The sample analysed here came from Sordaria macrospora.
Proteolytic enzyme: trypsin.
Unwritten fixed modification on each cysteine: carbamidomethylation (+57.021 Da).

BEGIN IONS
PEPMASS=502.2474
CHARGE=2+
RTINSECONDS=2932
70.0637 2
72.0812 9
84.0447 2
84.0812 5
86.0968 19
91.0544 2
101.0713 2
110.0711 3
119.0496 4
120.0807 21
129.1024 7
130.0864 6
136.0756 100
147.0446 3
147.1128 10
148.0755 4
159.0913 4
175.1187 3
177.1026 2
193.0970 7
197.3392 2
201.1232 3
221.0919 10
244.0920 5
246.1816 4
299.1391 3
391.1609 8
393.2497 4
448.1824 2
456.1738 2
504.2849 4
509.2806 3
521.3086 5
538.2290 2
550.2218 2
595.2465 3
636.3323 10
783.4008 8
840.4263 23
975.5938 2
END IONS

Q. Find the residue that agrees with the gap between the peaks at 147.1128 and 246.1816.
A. The step is 99.0688; valine (V) has residue mass 99.0684 and matches it.

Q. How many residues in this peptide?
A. Residue count: 8.

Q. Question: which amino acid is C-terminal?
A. Lysine (K).

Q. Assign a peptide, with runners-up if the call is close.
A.
  YGFDQFVK [99%]

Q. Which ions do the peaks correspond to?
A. 72.08 is imm(V), 84.04 is imm(Q-NH3), 84.08 is imm(K-NH3), 101.07 is imm(Q), 120.08 is imm(F), 129.10 is y1-H2O, 130.09 is y1-NH3, 136.08 is imm(Y), 147.11 is y1, 193.10 is a2, 221.09 is b2, 244.09 is int(DQ), 246.18 is y2, 391.16 is int(FDQ), 393.25 is y3, 448.18 is int(GFDQ), 504.28 is y4-NH3, 521.31 is y4, 538.23 is int(FDQF), 636.33 is y5, 783.40 is y6, 840.43 is y7

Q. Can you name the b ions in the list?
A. b2.

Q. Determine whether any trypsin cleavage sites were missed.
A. None present.